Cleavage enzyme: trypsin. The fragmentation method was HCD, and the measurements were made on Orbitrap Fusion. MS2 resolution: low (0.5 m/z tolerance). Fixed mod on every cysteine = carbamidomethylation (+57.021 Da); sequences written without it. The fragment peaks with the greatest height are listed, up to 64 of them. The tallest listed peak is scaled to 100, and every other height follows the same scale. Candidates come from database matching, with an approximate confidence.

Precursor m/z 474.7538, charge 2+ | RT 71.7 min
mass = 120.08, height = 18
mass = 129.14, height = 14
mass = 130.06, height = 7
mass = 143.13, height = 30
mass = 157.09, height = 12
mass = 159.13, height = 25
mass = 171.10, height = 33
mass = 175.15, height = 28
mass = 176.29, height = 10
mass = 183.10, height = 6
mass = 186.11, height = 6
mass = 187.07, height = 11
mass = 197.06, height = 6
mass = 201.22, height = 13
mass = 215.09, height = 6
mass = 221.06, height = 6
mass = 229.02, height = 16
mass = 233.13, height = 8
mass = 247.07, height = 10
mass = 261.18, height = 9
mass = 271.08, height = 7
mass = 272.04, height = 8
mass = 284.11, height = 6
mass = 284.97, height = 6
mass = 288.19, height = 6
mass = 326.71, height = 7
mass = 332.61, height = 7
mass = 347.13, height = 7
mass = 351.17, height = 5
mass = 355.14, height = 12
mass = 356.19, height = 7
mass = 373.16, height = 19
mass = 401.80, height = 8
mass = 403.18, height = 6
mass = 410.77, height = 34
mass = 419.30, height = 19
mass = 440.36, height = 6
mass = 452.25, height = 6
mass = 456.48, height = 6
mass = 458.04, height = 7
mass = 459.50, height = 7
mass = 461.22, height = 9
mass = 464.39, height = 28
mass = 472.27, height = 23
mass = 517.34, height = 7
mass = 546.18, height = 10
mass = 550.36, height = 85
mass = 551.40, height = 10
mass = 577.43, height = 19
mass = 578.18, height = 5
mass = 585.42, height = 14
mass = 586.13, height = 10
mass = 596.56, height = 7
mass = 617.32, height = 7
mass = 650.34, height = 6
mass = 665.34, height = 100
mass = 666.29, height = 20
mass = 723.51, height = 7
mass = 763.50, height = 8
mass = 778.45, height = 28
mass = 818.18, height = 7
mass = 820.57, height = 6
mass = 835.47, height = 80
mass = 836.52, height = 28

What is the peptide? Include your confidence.
LGLDMMLR 0.99

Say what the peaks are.
143.13 a2
157.09 y1-H2O
171.10 b2
175.15 y1
284.11 b3
288.19 y2
419.30 y3
550.36 y4
551.40 y4 13C
665.34 y5
666.29 y5 13C
778.45 y6
835.47 y7
836.52 y7 13C

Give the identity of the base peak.
It is y5 at m/z 665.34: the last 5 residues (DMMLR), charge 1+.

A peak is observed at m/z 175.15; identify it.
You are looking at y1 at m/z 175.15, which corresponds to the last residue (R), charge 1+.

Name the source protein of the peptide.
Glutamate--cysteine ligase (KEC54_04505, A0AAX3WH24), residues 170 to 177 (not unique: other genes encoding it, 2).